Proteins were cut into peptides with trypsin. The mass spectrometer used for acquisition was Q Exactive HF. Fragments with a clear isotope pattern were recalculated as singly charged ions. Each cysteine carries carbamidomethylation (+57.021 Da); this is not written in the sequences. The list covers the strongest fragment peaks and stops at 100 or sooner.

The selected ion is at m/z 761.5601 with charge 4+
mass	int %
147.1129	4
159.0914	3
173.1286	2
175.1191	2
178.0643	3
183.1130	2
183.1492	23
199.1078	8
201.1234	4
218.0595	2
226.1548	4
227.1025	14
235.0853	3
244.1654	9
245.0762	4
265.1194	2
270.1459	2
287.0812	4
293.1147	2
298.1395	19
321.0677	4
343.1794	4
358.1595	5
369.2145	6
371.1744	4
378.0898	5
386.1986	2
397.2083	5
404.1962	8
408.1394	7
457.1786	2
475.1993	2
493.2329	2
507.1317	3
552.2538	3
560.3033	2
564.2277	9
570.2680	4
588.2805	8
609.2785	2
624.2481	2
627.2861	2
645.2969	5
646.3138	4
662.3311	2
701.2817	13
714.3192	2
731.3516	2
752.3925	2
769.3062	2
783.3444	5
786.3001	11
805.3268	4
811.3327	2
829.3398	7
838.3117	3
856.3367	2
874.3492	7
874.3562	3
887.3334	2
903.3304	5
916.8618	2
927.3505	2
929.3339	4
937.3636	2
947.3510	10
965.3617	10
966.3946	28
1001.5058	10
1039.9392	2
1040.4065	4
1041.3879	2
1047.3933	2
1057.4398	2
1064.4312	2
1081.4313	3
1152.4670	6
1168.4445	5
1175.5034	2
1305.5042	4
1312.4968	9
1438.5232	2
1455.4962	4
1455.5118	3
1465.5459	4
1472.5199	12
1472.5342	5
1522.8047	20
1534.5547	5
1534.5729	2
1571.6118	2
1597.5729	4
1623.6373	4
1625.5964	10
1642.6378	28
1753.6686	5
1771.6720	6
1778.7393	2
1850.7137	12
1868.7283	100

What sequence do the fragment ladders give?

The precursor ion (m/z 761.5601, charge 4+) has a neutral mass of 3042.211 Da.

The y series is read from the C-terminus and starts from water plus a proton (19.018):
y1 147.1129: +128.0951 = K
y2 244.1654: +97.0525 = P
y3 404.1962: +160.0308 = C(+57.02)
y4 564.2277: +160.0315 = C(+57.02)
y5 701.2817: +137.0540 = H
y6 829.3398: +128.0581 = Q
y7 966.3946: +137.0548 = H
y8 1081.4313: +115.0367 = D
y9 1152.4670: +71.0357 = A
y10 1312.4968: +160.0298 = C(+57.02)
y11 1472.5342: +160.0374 = C(+57.02)
y12 1571.6118: +99.0776 = V
y13 1642.6378: +71.0260 = A
y14 1771.6720: +129.0342 = E
y15 1868.7283: +97.0563 = P
From the last y ion to the whole peptide (MH+): 1174.49 = an unread stretch

Take a proton (1.007) as the start and read the b series from the N-terminus:
b2 201.1234: +200.1161 = a gap, perhaps L/I + S, or T + V
b ion 588.2805: +387.1571 = an unread stretch
b ion 645.2969: +57.0164 = G
b ion 805.3268: +160.0299 = C(+57.02)
b ion 965.3617: +160.0349 = C(+57.02)
b ion 1175.5034: +210.1417 = a gap, perhaps L/I + P

Reading, N- to C-terminus: <gap 200.1161><gap 387.1571>GCC<gap 210.1417>PEAVCCADHQHCCPK (unresolved stretches are given as masses).

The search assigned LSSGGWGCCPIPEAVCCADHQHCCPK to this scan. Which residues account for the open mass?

200.1161: LS, 200.116 by calculation
387.1571: SGGW, 387.154 by calculation
210.1417: PI, 210.137 by calculation
The peptide's calculated mass is 3042.212 Da.

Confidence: firm
Fragment annotation: 147.1129 -> y1, 159.0914 -> imm(W), 173.1286 -> a2, 183.1130 -> b2-H2O, 199.1078 -> int(PE-CO), 201.1234 -> b2, 218.0595 -> int(GC), 226.1548 -> y2-H2O, 227.1025 -> int(PE), 244.1654 -> y2, 270.1459 -> b3-H2O, 298.1395 -> int(PEA), 321.0677 -> int(CC), 371.1744 -> int(CPI), 378.0898 -> int(GCC), 397.2083 -> int(PEAV), 404.1962 -> y3, 475.1993 -> y7-NH3++, 507.1317 -> int(CCAD), 564.2277 -> y4, 570.2680 -> b6-H2O, 588.2805 -> b6, 627.2861 -> b7-H2O, 645.2969 -> b7, 701.2817 -> y5, 786.3001 -> y12++, 805.3268 -> b8, 829.3398 -> y6, 937.3636 -> a9, 947.3510 -> b9-H2O, 965.3617 -> b9, 966.3946 -> y7, 1039.9392 -> y17++, 1081.4313 -> y8, 1152.4670 -> y9, 1175.5034 -> b11, 1312.4968 -> y10, 1455.4962 -> y11-NH3, 1472.5342 -> y11, 1571.6118 -> y12, 1625.5964 -> y13-NH3, 1642.6378 -> y13, 1753.6686 -> y14-H2O, 1771.6720 -> y14, 1850.7137 -> y15-H2O, 1868.7283 -> y15